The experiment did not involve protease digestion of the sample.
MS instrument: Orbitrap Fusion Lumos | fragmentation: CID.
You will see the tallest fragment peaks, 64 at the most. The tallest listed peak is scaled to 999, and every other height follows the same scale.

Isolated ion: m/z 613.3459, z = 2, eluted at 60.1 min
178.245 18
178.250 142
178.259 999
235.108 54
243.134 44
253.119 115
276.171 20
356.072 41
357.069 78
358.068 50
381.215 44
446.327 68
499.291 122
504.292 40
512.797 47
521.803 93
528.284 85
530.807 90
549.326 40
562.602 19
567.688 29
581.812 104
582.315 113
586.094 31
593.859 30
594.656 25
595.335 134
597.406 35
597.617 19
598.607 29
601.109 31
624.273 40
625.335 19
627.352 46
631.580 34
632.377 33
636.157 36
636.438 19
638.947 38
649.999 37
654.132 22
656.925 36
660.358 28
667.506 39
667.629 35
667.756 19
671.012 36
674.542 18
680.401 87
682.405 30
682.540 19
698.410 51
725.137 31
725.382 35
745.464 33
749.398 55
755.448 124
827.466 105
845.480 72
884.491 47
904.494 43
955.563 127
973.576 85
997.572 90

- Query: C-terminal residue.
  That is phenylalanine (F).

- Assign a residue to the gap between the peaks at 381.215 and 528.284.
  The gap equals 147.069 and corresponds to phenylalanine (F), which has a residue mass of 147.068.

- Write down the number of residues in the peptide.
  10 residues long.

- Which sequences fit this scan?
  EVLEKVFKSF, probability 0.99

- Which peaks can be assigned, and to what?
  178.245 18 ?
178.250 142 ?
178.259 999 ?
235.108 54 y2-H2O
243.134 44 ?
253.119 115 y2
276.171 20 ?
356.072 41 ?
357.069 78 ?
358.068 50 ?
381.215 44 y3
446.327 68 ?
499.291 122 y8++
504.292 40 ?
512.797 47 ?
521.803 93 b9-H2O++
528.284 85 y4
530.807 90 b9++
549.326 40 ?
562.602 19 ?
567.688 29 ?
581.812 104 ?
582.315 113 b5-NH3
586.094 31 ?
593.859 30 ?
594.656 25 ?
595.335 134 ?
597.406 35 ?
597.617 19 ?
598.607 29 ?
601.109 31 ?
624.273 40 ?
625.335 19 ?
627.352 46 y5
631.580 34 ?
632.377 33 ?
636.157 36 ?
636.438 19 ?
638.947 38 ?
649.999 37 ?
654.132 22 ?
656.925 36 ?
660.358 28 ?
667.506 39 ?
667.629 35 ?
667.756 19 ?
671.012 36 ?
674.542 18 ?
680.401 87 b6-H2O
682.405 30 ?
682.540 19 ?
698.410 51 b6
725.137 31 ?
725.382 35 ?
745.464 33 ?
749.398 55 ?
755.448 124 y6
827.466 105 b7-H2O
845.480 72 b7
884.491 47 y7
904.494 43 ?
955.563 127 b8-H2O
973.576 85 b8
997.572 90 y8

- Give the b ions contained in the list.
  b6, b7, b8 and b9.

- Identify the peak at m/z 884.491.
  m/z 884.491, ion y7, the last 7 residues (EKVFKSF), charge 1+.

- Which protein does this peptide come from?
  Maturin (MTURN, Q8N3F0), residues 84 to 93.